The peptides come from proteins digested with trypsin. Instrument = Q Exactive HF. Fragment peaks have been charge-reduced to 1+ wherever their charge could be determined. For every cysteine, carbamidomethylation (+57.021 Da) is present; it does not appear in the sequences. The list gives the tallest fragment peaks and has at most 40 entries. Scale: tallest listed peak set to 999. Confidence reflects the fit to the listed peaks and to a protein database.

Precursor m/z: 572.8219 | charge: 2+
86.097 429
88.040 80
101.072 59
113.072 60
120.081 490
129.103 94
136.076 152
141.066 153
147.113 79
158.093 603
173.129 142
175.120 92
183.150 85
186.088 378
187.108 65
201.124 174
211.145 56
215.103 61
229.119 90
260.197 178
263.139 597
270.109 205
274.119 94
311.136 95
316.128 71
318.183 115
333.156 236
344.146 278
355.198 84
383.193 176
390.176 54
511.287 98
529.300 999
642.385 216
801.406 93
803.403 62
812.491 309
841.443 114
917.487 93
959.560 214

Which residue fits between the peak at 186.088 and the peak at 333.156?
Observed difference: 147.068. Matching residue: phenylalanine (F). Residue mass: 147.068.

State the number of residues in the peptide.
It contains 11 residues.

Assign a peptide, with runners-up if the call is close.
NAFGLLPGDLK [high, 99%]

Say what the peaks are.
- 86.097: imm. L/I
- 88.040: imm. D
- 120.081: imm. F
- 129.103: y1-H2O
- 147.113: y1
- 158.093: a2
- 183.150: LP-CO internal
- 186.088: b2
- 201.124: DL-CO internal
- 211.145: LP internal
- 229.119: DL internal
- 260.197: y2
- 270.109: PGD internal
- 316.128: b3-NH3
- 318.183: FGL internal
- 333.156: b3
- 383.193: LPGD internal
- 390.176: b4
- 511.287: y5-H2O
- 529.300: y5
- 642.385: y6
- 812.491: y8
- 959.560: y9

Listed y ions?
y1, y2, y5, y6, y8 and y9.